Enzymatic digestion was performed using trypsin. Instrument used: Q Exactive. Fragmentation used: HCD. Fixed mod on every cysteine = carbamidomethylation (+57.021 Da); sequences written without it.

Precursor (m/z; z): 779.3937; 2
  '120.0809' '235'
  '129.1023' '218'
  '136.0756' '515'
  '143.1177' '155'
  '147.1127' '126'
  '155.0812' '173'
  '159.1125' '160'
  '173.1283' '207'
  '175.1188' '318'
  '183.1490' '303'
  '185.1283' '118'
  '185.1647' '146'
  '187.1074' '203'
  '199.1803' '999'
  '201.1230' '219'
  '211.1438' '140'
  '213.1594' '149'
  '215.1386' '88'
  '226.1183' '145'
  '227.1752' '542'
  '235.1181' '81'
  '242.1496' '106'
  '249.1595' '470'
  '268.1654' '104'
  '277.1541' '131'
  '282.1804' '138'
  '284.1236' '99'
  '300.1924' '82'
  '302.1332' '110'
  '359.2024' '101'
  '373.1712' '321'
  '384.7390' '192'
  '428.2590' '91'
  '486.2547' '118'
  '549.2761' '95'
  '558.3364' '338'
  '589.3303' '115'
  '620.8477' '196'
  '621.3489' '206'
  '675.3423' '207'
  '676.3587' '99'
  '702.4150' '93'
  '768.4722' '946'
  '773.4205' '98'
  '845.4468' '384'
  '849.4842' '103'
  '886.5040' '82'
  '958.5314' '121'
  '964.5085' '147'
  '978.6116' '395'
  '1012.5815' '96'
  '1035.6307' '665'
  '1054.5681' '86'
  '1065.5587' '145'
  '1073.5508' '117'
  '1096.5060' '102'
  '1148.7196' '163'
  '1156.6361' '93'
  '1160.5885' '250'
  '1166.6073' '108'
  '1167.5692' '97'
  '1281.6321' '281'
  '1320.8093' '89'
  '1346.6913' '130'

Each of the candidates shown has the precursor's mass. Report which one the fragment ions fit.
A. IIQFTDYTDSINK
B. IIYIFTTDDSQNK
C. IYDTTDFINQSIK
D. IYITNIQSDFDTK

C
The b and y ion matches total 2 for A, 2 for B, 9 for C and 3 for D.

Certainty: 0.99
Annotation:
m/z 147.1127: y1
m/z 589.3303: y5
m/z 702.4150: y6
m/z 849.4842: y7
m/z 964.5085: y8
m/z 1065.5587: y9
m/z 1166.6073: y10
m/z 1281.6321: y11
m/z 277.1541: b2
m/z 129.1023: y1-H2O
m/z 249.1595: a2
m/z 120.0809: imm(F)
m/z 136.0756: imm(Y)
Probably co-isolated: VLSVSDIGITAAEQR [z=2] - y1 175.1188, b2 213.1594, b3 300.1924, y6 675.3423, y8 845.4468, y9 958.5314, y11 1160.5885, y13 1346.6913